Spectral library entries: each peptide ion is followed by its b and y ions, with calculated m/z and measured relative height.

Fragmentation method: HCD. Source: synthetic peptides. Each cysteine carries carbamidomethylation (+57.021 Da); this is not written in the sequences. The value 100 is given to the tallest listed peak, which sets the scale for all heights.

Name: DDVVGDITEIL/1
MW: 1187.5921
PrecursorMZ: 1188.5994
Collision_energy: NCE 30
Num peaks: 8
231.061 10 b2+
330.130 100 b3+
429.198 42 b4+
486.219 15 b5+
601.246 52 b6+
714.330 20 b7+
815.378 13 b8+
944.421 9 b9+

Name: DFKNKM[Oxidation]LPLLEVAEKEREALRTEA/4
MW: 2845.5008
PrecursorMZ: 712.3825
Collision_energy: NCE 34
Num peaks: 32
263.103 10 b2+
390.689 4 b6++
391.198 6 b3+
447.231 8 b7++
468.248 4 y12+++
473.259 6 y8++
476.246 2 y4+
482.267 5 b12+++
495.758 10 b8++
501.270 5 y13+++
505.241 7 b4+
544.285 6 y14+++
552.299 10 b9++
581.979 10 y15+++
601.828 13 y10++
608.842 5 b10++
633.336 13 b5+
652.025 27 y17+++
660.367 5 y6+
666.349 21 y11++
673.363 5 b11++
701.868 54 y12++
751.402 61 y13++
789.410 5 y7+
815.923 100 y14++
819.444 4 y21+++
872.465 87 y15++
893.455 12 b7+
929.007 30 y16++
977.534 59 y17++
1034.076 8 y18++
1107.594 3 y19++

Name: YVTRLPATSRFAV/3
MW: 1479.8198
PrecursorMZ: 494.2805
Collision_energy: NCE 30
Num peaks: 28
118.086 1 y1+
189.123 1 y2+
260.648 3 b4++
263.139 5 b2+
317.190 1 b5++
336.192 1 y3+
340.690 1 y6++
364.187 1 b3+
365.716 1 b6++
401.235 1 b7++
424.735 2 y8++
451.758 1 b8++
481.277 1 y9++
492.293 1 y4+
520.288 3 b4+
559.327 2 y10++
573.325 1 b10++
579.325 6 y5+
609.851 100 y11++
633.372 5 b5+
646.859 1 b11++
659.385 36 y12++
680.373 9 y6+
682.378 3 b12++
751.410 4 y7+
801.462 2 b7+
848.462 4 y8+
961.547 1 y9+

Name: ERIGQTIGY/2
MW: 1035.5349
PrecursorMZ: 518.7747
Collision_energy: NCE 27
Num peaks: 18
182.081 59 y1+
239.103 100 y2+
286.151 4 b2+
292.661 1 b5++
343.185 9 b6++
352.187 6 y3+
399.235 2 b3+
399.727 2 b7++
428.238 3 b8++
453.234 2 y4+
456.257 2 b4+
581.293 1 y5+
584.315 14 b5+
638.314 1 y6+
685.363 60 b6+
751.398 1 y7+
798.447 91 b7+
855.468 43 b8+

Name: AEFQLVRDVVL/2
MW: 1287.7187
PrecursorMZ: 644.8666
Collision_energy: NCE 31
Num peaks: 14
132.102 21 y1+
201.087 60 b2+
231.170 32 y2+
348.155 11 b3+
480.251 24 b8++
601.367 21 y5+
700.435 52 y6+
813.519 57 y7+
844.468 8 b7+
941.578 37 y8+
959.495 100 b8+
1058.563 98 b9+
1088.646 32 y9+
1157.631 24 b10+

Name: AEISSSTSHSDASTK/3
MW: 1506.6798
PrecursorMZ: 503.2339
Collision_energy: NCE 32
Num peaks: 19
147.113 13 y1+
201.087 58 b2+
248.160 6 y2+
314.171 4 b3+
406.230 12 y4+
416.693 5 y8++
467.217 8 y9++
510.733 16 y10++
554.249 30 y11++
597.765 100 y12++
608.289 13 y6+
654.307 48 y13++
718.829 4 y14++
745.348 12 y7+
832.380 14 y8+
933.427 7 y9+
1020.459 7 y10+
1107.491 7 y11+
1194.523 6 y12+

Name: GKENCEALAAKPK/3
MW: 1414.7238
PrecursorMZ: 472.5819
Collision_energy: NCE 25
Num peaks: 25
147.113 2 y1+
186.124 11 b2+
244.166 15 y2+
257.671 17 y5++
314.213 24 y6++
315.166 2 b3+
349.732 6 y7++
359.645 13 b6++
372.261 4 y3+
395.163 22 b7++
429.209 3 b4+
443.298 38 y4+
451.705 9 b8++
487.224 4 b9++
494.268 4 y9++
514.335 100 y5+
551.290 5 y10++
589.240 7 b5+
615.811 23 y11++
627.419 45 y6+
698.456 18 y7+
718.282 14 b6+
789.320 51 b7+
902.404 11 b8+
973.441 2 b9+